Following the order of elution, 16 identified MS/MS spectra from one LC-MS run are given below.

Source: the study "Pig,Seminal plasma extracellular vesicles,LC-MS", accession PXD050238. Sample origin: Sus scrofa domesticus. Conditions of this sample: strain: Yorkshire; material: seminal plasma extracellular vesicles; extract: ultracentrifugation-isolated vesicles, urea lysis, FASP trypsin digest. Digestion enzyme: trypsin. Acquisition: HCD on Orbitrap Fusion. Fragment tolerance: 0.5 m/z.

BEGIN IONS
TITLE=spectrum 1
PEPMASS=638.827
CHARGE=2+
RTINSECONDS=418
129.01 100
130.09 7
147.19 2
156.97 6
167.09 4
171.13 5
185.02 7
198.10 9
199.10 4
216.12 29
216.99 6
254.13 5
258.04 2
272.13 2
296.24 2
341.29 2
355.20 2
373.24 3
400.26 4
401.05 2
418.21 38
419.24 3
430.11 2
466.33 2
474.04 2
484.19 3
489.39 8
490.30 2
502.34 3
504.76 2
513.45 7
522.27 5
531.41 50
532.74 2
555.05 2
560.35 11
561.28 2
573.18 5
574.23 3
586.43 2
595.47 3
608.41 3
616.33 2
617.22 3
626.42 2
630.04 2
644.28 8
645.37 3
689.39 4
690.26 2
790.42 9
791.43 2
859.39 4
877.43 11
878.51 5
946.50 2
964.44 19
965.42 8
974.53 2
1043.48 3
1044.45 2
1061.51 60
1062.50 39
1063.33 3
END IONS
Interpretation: SKPSSTEAAPSSK, 0.99
Elemental formula: C52H89N15O22
Calculated monoisotopic mass: 1275.6307 Da
Explained intensity: 75%
Source protein: Brain abundant membrane attached signal protein 1 (BASP1, A0A8D0PSH7)
Protein positions: 173-185
Organism: Sus scrofa
Observed mass: 1275.639 Da
Specificity: one end was not made by the enzyme
Residues whose order the peaks leave open: T6-E7, P10-S12
Ion assignments:
129.01,y1-H2O
147.19,y1
198.10,b2-H2O
216.12,b2
296.24,b3-NH3
418.21,y4
419.24,y4 iso1
489.39,y5
490.30,y5 iso1
531.41,y11(2+)
560.35,y6
561.28,y6 iso1
595.47,y12(2+)
790.42,y8
791.43,y8 iso1
877.43,y9
878.51,y9 iso1
946.50,y10-H2O
964.44,y10
965.42,y10 iso1
1061.51,y11
1062.50,y11 iso1

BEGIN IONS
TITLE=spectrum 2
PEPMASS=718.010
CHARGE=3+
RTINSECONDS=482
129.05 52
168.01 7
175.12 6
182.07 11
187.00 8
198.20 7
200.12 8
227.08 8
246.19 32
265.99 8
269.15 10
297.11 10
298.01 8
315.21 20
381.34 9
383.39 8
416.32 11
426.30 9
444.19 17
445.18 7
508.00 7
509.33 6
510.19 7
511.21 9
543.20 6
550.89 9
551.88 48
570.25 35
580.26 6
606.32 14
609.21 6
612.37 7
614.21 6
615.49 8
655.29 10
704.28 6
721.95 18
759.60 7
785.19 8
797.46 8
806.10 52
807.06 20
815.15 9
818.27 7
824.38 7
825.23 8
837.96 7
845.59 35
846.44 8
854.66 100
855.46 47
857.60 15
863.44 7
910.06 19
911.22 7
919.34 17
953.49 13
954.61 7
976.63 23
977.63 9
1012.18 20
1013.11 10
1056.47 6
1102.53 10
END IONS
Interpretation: KADEPPAPQDGGDRPSASEAR at M+1, 0.99
Elemental formula: C87H139N29O35
Calculated monoisotopic mass: 2149.9988 Da
Explained intensity: 55%
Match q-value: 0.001
Observed mass: 2151.008 Da (M+1 peak)
Residues whose order the peaks leave open: P6-A7, P8-Q9, G11-P15, S16-A17, S18-E19
Ion assignments:
175.12,y1
182.07,b2-H2O
200.12,b2
246.19,y2
297.11,b3-H2O
315.21,b3
426.30,b4-H2O
444.19,b4
511.21,b15(3+)
551.88,y11(2+)
570.25,y17(3+)
609.21,y12(2+)
721.95,y14(2+)
806.10,y16(2+)
845.59,b17(2+)
854.66,y17(2+)
910.06,y18-H2O(2+)
919.34,y18(2+)
953.49,b19(2+)
976.63,y19(2+)
1012.18,y20(2+)
1102.53,y11

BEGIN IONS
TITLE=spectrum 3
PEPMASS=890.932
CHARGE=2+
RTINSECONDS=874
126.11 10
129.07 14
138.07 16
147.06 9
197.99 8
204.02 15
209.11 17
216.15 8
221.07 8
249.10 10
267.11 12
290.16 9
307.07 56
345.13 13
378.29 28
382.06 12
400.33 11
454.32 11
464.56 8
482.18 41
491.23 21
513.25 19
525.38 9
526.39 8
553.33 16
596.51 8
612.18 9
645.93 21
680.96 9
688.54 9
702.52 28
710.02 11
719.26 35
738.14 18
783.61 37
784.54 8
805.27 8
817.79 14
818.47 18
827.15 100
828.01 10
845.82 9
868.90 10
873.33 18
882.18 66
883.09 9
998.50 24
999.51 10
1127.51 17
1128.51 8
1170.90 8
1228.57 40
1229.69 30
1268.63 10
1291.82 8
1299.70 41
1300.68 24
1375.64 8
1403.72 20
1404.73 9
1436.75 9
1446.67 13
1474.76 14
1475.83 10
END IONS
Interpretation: KSEHATEGETVVLAC[Carbamidomethyl]K and a sodium ion in place of a proton (+21.982 Da), position not fixed by the fragments, 0.90
Source protein: Basigin (BSG, A0A0B8RT65)
Protein positions: 112-127
Organism: Sus scrofa
Observed mass: 1779.849 Da
Ion assignments:
129.07,y1-H2O
147.06,y1
197.99,b2-H2O
216.15,b2
290.16,y2-NH3
307.07,y2
345.13,b3
378.29,y3
454.32,a4
482.18,b4
491.23,y4
525.38,a5
553.33,b5
596.51,b11(2+)
645.93,b12(2+)
702.52,b13(2+)
719.26,y13(2+)
783.61,y14(2+) or b7
827.15,y15(2+)
882.18,precursor-H2O(2+)
998.50,y9
999.51,y9 iso1
1127.51,y10
1128.51,y10 iso1
1228.57,y11
1229.69,y11 iso1
1299.70,y12
1300.68,y12 iso1
1375.64,a13
1403.72,b13
1404.73,b13 iso1
1436.75,y13
1474.76,b14
1475.83,b14 iso1

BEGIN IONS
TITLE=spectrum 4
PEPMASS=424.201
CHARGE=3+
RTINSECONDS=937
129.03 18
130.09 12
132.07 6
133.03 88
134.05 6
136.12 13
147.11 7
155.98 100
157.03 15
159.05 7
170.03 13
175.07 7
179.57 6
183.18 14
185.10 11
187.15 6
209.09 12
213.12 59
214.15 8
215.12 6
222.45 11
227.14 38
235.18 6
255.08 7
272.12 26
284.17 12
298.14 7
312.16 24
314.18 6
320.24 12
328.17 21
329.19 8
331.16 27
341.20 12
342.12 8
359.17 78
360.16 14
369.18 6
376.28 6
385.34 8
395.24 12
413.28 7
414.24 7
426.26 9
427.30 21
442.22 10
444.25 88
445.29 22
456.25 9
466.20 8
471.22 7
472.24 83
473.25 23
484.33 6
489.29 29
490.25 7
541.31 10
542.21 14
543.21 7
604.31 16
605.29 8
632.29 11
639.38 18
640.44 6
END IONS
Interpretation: RDSIC[Carbamidomethyl]PDVTAH, 0.99
Elemental formula: C51H83N17O19S
Calculated monoisotopic mass: 1269.5772 Da
Explained intensity: 50%
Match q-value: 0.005
Observed mass: 1269.581 Da
Specificity: one end was not made by the enzyme
Residues whose order the peaks leave open: R1-D2, I4-C5
Ion assignments:
155.98,y1
209.09,y2-H2O
227.14,y2
255.08,b2-NH3
272.12,b2
320.24,y6(2+)
328.17,y3
331.16,a3
341.20,b3-H2O
359.17,b3
360.16,b3 iso1
427.30,y4
444.25,a4
472.24,b4 or b8(2+)
542.21,y5
543.21,y5 iso1
632.29,b5
639.38,y6
640.44,y6 iso1

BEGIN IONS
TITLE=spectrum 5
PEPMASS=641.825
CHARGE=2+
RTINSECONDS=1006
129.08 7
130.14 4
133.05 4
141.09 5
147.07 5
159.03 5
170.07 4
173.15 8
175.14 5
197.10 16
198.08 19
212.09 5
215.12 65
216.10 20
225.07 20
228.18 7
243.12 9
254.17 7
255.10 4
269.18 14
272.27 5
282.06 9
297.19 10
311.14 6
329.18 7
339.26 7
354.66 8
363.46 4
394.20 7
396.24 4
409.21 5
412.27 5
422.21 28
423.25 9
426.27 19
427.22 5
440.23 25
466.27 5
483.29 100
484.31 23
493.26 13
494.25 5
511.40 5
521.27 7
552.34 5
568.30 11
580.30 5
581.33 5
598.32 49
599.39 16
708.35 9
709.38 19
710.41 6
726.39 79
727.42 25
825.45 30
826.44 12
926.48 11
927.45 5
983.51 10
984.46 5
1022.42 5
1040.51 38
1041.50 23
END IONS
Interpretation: ELGGTVQN[Deamidated]GPGPR, 0.98
Elemental formula: C53H87N17O20
Calculated monoisotopic mass: 1281.6313 Da
Explained intensity: 72%
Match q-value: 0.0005
Observed mass: 1281.635 Da
Residues whose order the peaks leave open: E1-L2, P10-P12
Ion assignments:
175.14,y1
215.12,a2
225.07,b2-H2O
243.12,b2
254.17,y2-H2O
282.06,b3-H2O
311.14,y3-H2O
339.26,b4-H2O
409.21,y4-NH3
426.27,y4
427.22,y4 iso1
440.23,b5-H2O
466.27,y5-NH3
483.29,y5
484.31,y5 iso1
568.30,y12-H2O(2+)
580.30,y6-H2O
598.32,y6
599.39,y6 iso1
708.35,y7-H2O
709.38,y7-NH3
710.41,y7-NH3 iso1
726.39,y7
727.42,y7 iso1
825.45,y8
826.44,y8 iso1
926.48,y9
927.45,y9 iso1
983.51,y10
984.46,y10 iso1
1040.51,y11
1041.50,y11 iso1

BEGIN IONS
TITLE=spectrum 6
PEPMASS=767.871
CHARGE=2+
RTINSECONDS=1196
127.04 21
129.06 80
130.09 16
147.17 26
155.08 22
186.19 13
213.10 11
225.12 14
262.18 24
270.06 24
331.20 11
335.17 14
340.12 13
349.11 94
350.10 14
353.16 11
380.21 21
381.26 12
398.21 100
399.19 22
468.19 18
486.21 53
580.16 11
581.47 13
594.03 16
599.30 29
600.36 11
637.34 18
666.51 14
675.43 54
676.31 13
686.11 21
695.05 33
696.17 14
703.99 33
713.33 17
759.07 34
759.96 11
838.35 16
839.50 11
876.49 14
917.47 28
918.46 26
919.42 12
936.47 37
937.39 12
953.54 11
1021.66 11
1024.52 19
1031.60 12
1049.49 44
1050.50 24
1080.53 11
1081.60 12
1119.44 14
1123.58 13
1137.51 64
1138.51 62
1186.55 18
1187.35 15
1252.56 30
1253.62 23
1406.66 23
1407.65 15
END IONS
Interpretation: KGPN[Deamidated]GYGFNLHSDK, 0.99
Elemental formula: C68H99N19O22
Calculated monoisotopic mass: 1533.7212 Da
Explained intensity: 68%
Observed mass: 1533.727 Da
Residues whose order the peaks leave open: G7-F8
Ion assignments:
129.06,y1-H2O
147.17,y1
186.19,b2
262.18,y2
331.20,y3-H2O
349.11,y3
350.10,y3 iso1
380.21,b4-H2O
398.21,b4
399.19,b4 iso1
468.19,y4-H2O
486.21,y4
594.03,b11(2+)
599.30,y5
637.34,b12(2+)
666.51,y12-H2O(2+)
675.43,y12(2+) or b7
695.05,b13(2+) or y13-H2O(2+)
703.99,y13(2+)
713.33,y6
759.07,precursor-H2O(2+)
917.47,y8
936.47,b9
937.39,b9 iso1
1031.60,b10-H2O
1049.49,b10
1050.50,b10 iso1
1080.53,y9
1137.51,y10
1186.55,b11
1252.56,y11
1253.62,y11 iso1
1406.66,y13
1407.65,y13 iso1

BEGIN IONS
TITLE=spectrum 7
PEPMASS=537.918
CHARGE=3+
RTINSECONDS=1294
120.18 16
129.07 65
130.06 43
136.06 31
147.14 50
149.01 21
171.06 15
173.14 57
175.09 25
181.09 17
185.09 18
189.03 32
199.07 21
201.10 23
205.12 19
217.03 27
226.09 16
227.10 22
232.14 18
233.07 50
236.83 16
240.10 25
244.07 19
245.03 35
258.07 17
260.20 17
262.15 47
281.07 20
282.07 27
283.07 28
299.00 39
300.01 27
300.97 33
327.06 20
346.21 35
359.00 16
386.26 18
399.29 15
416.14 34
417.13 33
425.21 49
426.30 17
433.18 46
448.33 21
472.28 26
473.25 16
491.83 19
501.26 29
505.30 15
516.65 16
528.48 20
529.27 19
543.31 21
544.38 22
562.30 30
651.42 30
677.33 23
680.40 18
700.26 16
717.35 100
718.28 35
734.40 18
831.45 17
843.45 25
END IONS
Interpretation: SEDRNDPM[Oxidation]LLYN[Deamidated]K, 0.99
Elemental formula: C67H106N18O26S
Calculated monoisotopic mass: 1610.7246 Da
Explained intensity: 30%
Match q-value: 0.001
Observed mass: 1610.732 Da
Residues whose order the peaks leave open: S1-E2, D3-D6, P7-M8
Ion assignments:
129.07,y1-H2O
136.06,imm. Y
147.14,y1
189.03,a2
199.07,b2-H2O
217.03,b2
262.15,y2
425.21,y3
426.30,y3 iso1
448.33,y7(2+)
651.42,y5
717.35,b6
718.28,b6 iso1

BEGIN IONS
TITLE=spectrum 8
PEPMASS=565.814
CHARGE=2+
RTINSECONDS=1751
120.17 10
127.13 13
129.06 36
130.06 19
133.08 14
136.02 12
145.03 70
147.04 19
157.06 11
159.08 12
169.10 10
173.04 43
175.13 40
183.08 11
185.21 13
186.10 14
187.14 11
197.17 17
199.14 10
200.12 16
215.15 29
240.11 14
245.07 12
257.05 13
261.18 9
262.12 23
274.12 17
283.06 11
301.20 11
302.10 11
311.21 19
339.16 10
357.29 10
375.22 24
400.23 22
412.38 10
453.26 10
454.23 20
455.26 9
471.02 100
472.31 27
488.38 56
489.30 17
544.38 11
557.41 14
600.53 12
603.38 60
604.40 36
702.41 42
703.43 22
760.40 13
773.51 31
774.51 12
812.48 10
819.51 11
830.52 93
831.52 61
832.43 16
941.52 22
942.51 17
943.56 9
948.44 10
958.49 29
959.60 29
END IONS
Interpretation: TAQGAVN[Deamidated]LISR, 0.95
Elemental formula: C47H83N15O17
Calculated monoisotopic mass: 1129.6091 Da
Explained intensity: 48%
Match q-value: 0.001
Observed mass: 1129.613 Da
Residues whose order the peaks leave open: T1-A2
Ion assignments:
145.03,a2
173.04,b2
175.13,y1
262.12,y2
283.06,b3-H2O
301.20,b3
375.22,y3
488.38,y4
489.30,y4 iso1
603.38,y5
702.41,y6
703.43,y6 iso1
773.51,y7
774.51,y7 iso1
812.48,y8-H2O
830.52,y8
831.52,y8 iso1
941.52,y9-NH3
942.51,y9-NH3 iso1
958.49,y9

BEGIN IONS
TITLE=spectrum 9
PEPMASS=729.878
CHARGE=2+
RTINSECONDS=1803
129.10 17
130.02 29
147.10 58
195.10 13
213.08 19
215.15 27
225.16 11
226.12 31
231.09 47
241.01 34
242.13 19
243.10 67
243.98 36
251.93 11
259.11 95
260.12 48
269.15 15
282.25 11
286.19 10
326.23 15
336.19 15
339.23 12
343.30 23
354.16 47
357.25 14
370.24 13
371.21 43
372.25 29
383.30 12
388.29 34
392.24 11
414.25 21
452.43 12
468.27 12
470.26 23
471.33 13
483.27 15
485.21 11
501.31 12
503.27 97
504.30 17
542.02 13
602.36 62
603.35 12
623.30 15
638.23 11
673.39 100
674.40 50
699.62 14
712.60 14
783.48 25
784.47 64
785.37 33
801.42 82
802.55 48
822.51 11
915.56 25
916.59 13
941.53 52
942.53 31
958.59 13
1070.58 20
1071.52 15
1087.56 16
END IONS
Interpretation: EELER[Deamidated]QAVDQIK, 0.99
Elemental formula: C61H103N17O24
Calculated monoisotopic mass: 1457.7362 Da
Explained intensity: 50%
Observed mass: 1457.741 Da
Residues whose order the peaks leave open: Q10-I11
Ion assignments:
129.10,y1-H2O
147.10,y1
231.09,a2
241.01,b2-H2O
259.11,b2
354.16,b3-H2O
370.24,y3-H2O
388.29,y3
483.27,b4-H2O
501.31,b4
503.27,y4
504.30,y4 iso1
602.36,y5
603.35,y5 iso1
673.39,y6
674.40,y6 iso1
783.48,y7-H2O
801.42,y7
802.55,y7 iso1
958.59,y8
1070.58,y9-NH3
1087.56,y9

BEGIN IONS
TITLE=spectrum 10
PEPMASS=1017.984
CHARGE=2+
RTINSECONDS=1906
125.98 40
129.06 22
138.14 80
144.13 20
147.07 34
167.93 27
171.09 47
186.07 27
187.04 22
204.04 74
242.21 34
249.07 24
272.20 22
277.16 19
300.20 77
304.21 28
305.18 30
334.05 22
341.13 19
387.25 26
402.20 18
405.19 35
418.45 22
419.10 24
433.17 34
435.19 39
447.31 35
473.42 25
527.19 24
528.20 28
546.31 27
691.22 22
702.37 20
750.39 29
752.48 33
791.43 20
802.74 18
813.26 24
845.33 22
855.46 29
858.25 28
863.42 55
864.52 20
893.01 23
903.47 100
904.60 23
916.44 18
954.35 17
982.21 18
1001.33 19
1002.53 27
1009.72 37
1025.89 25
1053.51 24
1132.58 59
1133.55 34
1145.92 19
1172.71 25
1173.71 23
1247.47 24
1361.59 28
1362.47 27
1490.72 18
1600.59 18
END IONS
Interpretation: LGEFVQNN[Deamidated]LRPSEDC[Carbamidomethyl]QK, 0.99
Elemental formula: C85H135N25O31S
Calculated monoisotopic mass: 2033.9477 Da
Explained intensity: 40%
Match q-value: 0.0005
Observed mass: 2033.953 Da
Residues whose order the peaks leave open: L1-G2, L9-R10, P11-D14, C15-Q16
Ion assignments:
129.06,y1-H2O
147.07,y1
171.09,b2
272.20,a3
300.20,b3
435.19,y3
447.31,b4
546.31,b5
845.33,y7-H2O
863.42,y7
864.52,y7 iso1
903.47,b8
904.60,b8 iso1
1002.53,y8-NH3
1132.58,y9
1133.55,y9 iso1
1172.71,b10
1173.71,b10 iso1
1247.47,y10
1361.59,y11
1362.47,y11 iso1

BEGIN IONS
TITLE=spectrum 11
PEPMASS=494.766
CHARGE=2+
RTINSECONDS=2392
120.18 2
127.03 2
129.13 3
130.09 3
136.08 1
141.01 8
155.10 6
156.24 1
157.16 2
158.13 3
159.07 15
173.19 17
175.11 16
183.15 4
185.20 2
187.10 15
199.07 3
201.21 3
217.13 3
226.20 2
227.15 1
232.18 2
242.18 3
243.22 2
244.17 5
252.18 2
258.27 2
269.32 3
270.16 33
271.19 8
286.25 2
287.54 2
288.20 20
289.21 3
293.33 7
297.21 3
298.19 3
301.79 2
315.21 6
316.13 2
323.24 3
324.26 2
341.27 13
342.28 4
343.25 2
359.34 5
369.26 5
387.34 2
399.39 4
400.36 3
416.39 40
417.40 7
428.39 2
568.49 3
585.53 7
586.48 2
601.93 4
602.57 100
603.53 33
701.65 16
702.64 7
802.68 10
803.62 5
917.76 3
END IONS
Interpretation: AN[Deamidated]TVWGALR, 0.99
Elemental formula: C44H69N13O13
Calculated monoisotopic mass: 987.5138 Da
Explained intensity: 69%
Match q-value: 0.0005
Source protein: Beta-hexosaminidase subunit beta (HEXB, Q29548)
Protein positions: 136-144
Organism: Sus scrofa
Observed mass: 987.517 Da
Residues whose order the peaks leave open: A7-L8
Ion assignments:
158.13,y1-NH3
175.11,y1
187.10,b2
270.16,b3-H2O or y2-H2O
288.20,b3 or y2
341.27,y3-H2O
359.34,y3
369.26,b4-H2O
387.34,b4
399.39,y4-NH3
416.39,y4
417.40,y4 iso1
585.53,y5-NH3
586.48,y5-NH3 iso1
602.57,y5
603.53,y5 iso1
701.65,y6
702.64,y6 iso1
802.68,y7
803.62,y7 iso1
917.76,y8

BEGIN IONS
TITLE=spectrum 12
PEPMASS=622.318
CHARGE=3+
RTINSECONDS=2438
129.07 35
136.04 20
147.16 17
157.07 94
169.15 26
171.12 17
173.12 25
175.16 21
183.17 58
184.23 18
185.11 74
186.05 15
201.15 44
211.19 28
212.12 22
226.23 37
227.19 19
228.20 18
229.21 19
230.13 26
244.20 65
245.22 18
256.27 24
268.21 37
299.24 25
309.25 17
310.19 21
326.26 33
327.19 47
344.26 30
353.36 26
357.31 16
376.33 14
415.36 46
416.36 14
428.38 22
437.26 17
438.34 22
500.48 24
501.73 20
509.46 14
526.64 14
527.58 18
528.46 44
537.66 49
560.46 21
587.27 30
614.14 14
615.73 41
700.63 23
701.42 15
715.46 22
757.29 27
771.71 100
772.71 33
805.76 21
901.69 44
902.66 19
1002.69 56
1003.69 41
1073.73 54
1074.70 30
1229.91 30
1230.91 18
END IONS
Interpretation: ALAPLGIGVATGEQC[Carbamidomethyl]HN[Deamidated]R, 0.95
Elemental formula: C78H129N25O26S
Calculated monoisotopic mass: 1863.9261 Da
Explained intensity: 28%
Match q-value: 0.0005
Observed mass: 1863.932 Da
Residues whose order the peaks leave open: A1-A3, G6-I7, G8-V9, G12-E13, Q14-N17
Ion assignments:
175.16,y1
256.27,b3
353.36,b4
537.66,y9(2+)
615.73,y11(2+)
700.63,y13(2+)
715.46,y5
757.29,y14(2+)
805.76,y15(2+)
901.69,y7
902.66,y7 iso1
1002.69,y8
1003.69,y8 iso1
1073.73,y9
1074.70,y9 iso1
1229.91,y11
1230.91,y11 iso1

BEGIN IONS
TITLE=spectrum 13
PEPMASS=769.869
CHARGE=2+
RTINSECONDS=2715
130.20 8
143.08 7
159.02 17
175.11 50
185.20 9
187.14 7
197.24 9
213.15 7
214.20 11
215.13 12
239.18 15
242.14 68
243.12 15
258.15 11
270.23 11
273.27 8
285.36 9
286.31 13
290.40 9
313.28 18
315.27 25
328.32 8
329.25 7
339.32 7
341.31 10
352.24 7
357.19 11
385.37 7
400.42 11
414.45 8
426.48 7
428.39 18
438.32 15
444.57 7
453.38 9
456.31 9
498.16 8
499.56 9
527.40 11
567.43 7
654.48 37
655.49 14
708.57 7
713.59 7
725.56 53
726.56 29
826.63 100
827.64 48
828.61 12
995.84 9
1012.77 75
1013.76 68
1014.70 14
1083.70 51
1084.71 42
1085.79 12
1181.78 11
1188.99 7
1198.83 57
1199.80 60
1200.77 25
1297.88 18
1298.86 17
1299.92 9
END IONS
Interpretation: AGIVN[Deamidated]AWTASNYDR, 0.98
Elemental formula: C67H99N19O23
Calculated monoisotopic mass: 1537.7161 Da
Explained intensity: 62%
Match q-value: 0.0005
Observed mass: 1537.723 Da
Residues whose order the peaks leave open: A1-I3
Ion assignments:
175.11,y1
214.20,a3
242.14,b3
273.27,y2-NH3
290.40,y2
341.31,b4
428.39,a5
438.32,b5-H2O
453.38,y3
456.31,b5
498.16,y8-H2O(2+)
499.56,a6
527.40,b6
567.43,y4
654.48,y5
655.49,y5 iso1
708.57,y6-NH3
713.59,b7
725.56,y6
726.56,y6 iso1
826.63,y7
827.64,y7 iso1
1012.77,y8
1083.70,y9
1084.71,y9 iso1
1181.78,y10-NH3
1198.83,y10
1297.88,y11
1298.86,y11 iso1

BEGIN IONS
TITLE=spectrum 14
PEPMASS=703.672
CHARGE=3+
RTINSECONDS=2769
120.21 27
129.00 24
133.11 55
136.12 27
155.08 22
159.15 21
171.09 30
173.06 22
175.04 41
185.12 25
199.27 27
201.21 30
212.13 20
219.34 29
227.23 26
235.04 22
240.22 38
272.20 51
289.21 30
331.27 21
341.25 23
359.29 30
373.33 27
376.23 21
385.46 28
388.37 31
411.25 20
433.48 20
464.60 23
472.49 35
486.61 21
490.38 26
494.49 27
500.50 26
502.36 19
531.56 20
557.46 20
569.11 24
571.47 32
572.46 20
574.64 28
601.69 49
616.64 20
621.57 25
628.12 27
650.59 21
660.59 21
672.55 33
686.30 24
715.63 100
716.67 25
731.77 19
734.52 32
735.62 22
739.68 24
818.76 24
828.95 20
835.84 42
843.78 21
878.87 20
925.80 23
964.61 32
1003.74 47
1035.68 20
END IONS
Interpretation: ATGASFVIC[Carbamidomethyl]PTC[Carbamidomethyl]QGSGEIPR at M+1, 0.99
Elemental formula: C88H142N26O30S2
Calculated monoisotopic mass: 2106.9827 Da
Explained intensity: 26%
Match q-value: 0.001
Observed mass: 2107.994 Da (M+1 peak)
Residues whose order the peaks leave open: A1-T2, G3-S5, F6-C9, P10-T11, G14-S15, G16-E17
Ion assignments:
120.21,imm. F
173.06,b2
175.04,y1
272.20,y2
385.46,y3
388.37,b5
571.47,y5
601.69,y11(2+)
715.63,y7
716.67,y7 iso1
843.78,y8
1003.74,y9

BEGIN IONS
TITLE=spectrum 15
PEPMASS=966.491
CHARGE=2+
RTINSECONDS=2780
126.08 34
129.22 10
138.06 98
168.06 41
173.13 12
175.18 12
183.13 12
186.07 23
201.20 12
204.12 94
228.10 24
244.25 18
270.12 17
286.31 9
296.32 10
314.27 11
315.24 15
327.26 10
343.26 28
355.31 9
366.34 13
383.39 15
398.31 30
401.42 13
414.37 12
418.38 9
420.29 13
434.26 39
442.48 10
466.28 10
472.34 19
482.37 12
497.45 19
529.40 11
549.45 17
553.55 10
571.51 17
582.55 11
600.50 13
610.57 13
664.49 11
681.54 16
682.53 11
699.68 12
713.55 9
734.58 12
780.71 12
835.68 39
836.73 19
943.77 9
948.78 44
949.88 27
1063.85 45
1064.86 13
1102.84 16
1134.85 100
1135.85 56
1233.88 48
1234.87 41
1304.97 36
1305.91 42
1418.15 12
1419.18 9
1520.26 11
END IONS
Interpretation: VQN[Deamidated]ATLAVAN[Deamidated]ITNADSATR, 0.95
Elemental formula: C79H134N24O32
Calculated monoisotopic mass: 1930.9596 Da
Explained intensity: 49%
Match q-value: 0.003
Observed mass: 1930.967 Da
Residues whose order the peaks leave open: V1-N3, N13-A14, S16-T18
Ion assignments:
175.18,y1
315.24,a3
343.26,b3
414.37,b4
434.26,y4
497.45,b5-H2O
549.45,y5
600.50,a6
610.57,b6-H2O
681.54,b7-H2O
699.68,b7
734.58,y7
780.71,b8-H2O
835.68,y8
836.73,y8 iso1
948.78,y9
949.88,y9 iso1
1063.85,y10
1064.86,y10 iso1
1134.85,y11
1135.85,y11 iso1
1233.88,y12
1234.87,y12 iso1
1304.97,y13
1418.15,y14
1419.18,y14 iso1

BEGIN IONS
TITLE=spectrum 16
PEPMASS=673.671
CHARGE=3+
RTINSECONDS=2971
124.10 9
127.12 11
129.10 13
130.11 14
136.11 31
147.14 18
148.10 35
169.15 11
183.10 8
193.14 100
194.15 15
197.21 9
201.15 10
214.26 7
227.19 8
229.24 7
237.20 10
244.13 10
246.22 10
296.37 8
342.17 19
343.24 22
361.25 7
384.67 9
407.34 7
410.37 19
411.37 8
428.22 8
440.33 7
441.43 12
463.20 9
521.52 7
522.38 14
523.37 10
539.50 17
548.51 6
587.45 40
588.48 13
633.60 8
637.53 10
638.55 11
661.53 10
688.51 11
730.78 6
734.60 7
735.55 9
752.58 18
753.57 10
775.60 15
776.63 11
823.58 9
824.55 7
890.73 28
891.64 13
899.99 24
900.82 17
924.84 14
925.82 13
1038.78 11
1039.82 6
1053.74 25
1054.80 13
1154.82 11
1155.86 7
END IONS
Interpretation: QN[Deamidated]VPVVNITYDSTPEDVK, 0.95
Elemental formula: C88H139N21O33
Calculated monoisotopic mass: 2017.9844 Da
Explained intensity: 43%
Observed mass: 2017.991 Da
Residues whose order the peaks leave open: Q1-N2, V3-P4, P14-E15
Ion assignments:
136.11,imm. Y
147.14,y1
227.19,b2-NH3
229.24,y2-NH3
244.13,b2
246.22,y2
343.24,b3 or y3-H2O
361.25,y3
440.33,b4
521.52,b5-H2O
522.38,b5-NH3
539.50,b5
587.45,y5
588.48,y5 iso1
638.55,b6
688.51,y6
734.60,b7-H2O
735.55,b7-NH3
752.58,b7
753.57,b7 iso1
775.60,y7
890.73,y8
891.64,y8 iso1
1053.74,y9
1054.80,y9 iso1
1154.82,y10
1155.86,y10 iso1